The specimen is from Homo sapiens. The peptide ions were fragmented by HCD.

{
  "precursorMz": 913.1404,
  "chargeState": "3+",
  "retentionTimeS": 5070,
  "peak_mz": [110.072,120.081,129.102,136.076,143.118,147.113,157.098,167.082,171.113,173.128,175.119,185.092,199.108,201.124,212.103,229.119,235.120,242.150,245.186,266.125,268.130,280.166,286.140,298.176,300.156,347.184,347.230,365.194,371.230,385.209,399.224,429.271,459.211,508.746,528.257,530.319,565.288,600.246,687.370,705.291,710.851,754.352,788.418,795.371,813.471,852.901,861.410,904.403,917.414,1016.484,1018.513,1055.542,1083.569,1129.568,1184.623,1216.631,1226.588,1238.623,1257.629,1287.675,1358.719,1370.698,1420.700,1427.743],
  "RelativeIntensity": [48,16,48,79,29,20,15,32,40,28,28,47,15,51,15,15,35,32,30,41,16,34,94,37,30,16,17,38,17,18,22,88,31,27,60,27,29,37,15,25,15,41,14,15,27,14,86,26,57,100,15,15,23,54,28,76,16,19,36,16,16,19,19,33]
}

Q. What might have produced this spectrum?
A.
* HQVYPEYVIQYTTSSKPSVTPSIL - 99%

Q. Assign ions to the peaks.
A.
110.072,immonium H
136.076,immonium Y
157.098,PS-CO internal
167.082,PS-H2O internal
171.113,TP-CO internal
173.128,VT-CO internal
185.092,PS internal
199.108,TP internal
201.124,VT internal
242.150,IQ internal
245.186,y2
266.125,b2
268.130,TPS-H2O internal
280.166,VTP-H2O internal
286.140,TPS internal
298.176,VTP internal
347.184,b3-H2O
365.194,b3
385.209,PSVT internal
399.224,TPSI internal
429.271,y4
459.211,b7²⁺
508.746,b8²⁺
528.257,b4
530.319,y5
565.288,b9²⁺
710.851,b11²⁺
754.352,b6
813.471,y8
917.414,b7
1016.484,b8
1129.568,b9
1257.629,b10
1420.700,b11

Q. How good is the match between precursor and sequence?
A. Calc. m/z 913.1410, error -0.6 ppm.

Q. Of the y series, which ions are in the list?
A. y2, y4, y5 and y8.